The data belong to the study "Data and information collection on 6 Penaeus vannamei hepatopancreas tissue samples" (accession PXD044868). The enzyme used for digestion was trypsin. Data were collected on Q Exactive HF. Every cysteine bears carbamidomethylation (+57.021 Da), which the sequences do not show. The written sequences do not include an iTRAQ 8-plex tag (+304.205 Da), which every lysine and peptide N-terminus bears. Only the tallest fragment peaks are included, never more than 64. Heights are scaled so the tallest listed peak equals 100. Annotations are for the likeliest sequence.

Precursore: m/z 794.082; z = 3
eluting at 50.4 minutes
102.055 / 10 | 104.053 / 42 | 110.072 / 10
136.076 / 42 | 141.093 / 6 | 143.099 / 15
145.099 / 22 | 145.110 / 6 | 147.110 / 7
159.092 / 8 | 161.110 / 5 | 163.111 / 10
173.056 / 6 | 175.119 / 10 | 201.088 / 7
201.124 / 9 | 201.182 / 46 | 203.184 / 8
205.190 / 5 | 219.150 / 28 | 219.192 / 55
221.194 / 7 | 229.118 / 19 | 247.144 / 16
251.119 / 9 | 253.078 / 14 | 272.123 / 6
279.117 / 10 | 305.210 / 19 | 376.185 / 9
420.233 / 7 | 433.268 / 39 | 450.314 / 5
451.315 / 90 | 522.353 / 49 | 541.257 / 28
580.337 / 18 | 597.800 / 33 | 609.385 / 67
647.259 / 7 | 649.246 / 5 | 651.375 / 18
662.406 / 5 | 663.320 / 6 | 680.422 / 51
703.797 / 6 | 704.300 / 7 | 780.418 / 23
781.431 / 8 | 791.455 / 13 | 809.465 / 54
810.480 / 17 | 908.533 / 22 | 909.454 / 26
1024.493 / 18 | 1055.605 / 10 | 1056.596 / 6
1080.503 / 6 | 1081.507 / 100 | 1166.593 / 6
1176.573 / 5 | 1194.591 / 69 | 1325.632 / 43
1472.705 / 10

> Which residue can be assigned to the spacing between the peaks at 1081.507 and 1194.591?
The residue mass of leucine or isoleucine (L/I) is 113.084, which matches the gap of 113.084.

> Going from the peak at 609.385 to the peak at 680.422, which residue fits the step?
Measured gap 71.037 versus residue mass 71.037: a match to alanine (A).

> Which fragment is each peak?
y1 451.315 | y2 522.353 | y3 609.385 | y4 680.422 | y5 809.465 | y6 908.533 | y7 1055.605 | b1 433.268 | b2 580.337 | b3 651.375 | b4 780.418 | b5 909.454 | b6 1024.493 | b7 1081.507 | b8 1194.591 | b9 1325.632 | b10 1472.705 | y4-18 662.406 | y5-18 791.455 | b8-18 1176.573 | a8 1166.593 | internal-N[Deamidated]G 173.056 | internal-AE 201.088 | internal-VE-28 201.124 | internal-FV-28 219.150 | internal-VE 229.118 | internal-FV 247.144 | internal-MF-28 251.119 | internal-MF 279.117 | internal-FVE 376.185 | E immonium 102.055 | M immonium 104.053 | tag ion 305.210

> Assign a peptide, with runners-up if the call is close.
QFAEEN[Deamidated]GLMFVEASAK
Confidence: 0.99

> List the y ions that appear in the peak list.
y1, y2, y3, y4, y5, y6 and y7.

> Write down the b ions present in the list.
b1, b2, b3, b4, b5, b6, b7, b8, b9 and b10.

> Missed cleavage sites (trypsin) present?
It has none.

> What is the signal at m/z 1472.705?
It is b10 at m/z 1472.705: the first 10 residues (QFAEENGLMF), charge 1+.